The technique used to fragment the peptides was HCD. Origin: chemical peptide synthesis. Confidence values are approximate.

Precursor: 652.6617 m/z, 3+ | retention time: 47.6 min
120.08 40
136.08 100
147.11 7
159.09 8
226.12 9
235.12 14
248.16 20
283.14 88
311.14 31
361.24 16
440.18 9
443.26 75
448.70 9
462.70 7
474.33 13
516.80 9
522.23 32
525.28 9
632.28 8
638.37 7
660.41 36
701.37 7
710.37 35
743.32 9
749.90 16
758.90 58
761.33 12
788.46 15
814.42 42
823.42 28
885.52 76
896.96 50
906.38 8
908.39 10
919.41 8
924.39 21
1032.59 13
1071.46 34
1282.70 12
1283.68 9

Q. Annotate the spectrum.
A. Imm-Y at 136.08 | a2 at 283.14 | y7 at 885.52 | y7^2 at 443.26 | y12^2 at 758.90 | y14^2 at 896.96 | y13-H2O^2 at 814.42 | Imm-F at 120.08 | y5 at 660.41 | y11^2 at 710.37 | b8 at 1071.46 | b2 at 311.14 | y13^2 at 823.42 | b7 at 924.39 | y2 at 248.16 | y12-H2O^2 at 749.90 | y3 at 361.24 | y6 at 788.46 | PH internal at 235.12 | y8 at 1032.59 | y4 at 474.33 | b6 at 761.33 | b3 at 440.18 | PQ internal at 226.12 | b6-H2O at 743.32 | y8^2 at 516.80 | PQWI internal at 525.28 | b7-H2O at 906.38 | Imm-W at 159.09 | PHSYF internal at 632.28 | y11-H2O^2 at 701.37 | PQWII internal at 638.37 | b7^2 at 462.70 | y1 at 147.11

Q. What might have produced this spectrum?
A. YFEPHSYFPQWIITK
Reliability: high

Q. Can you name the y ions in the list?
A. y1, y2, y3, y4, y5, y6, y7, y8, y11, y12, y13 and y14.

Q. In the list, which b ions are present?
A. b2, b3, b6, b7 and b8.

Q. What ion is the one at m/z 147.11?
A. At m/z 147.11: y1, corresponding to the last residue (K), charge 1+.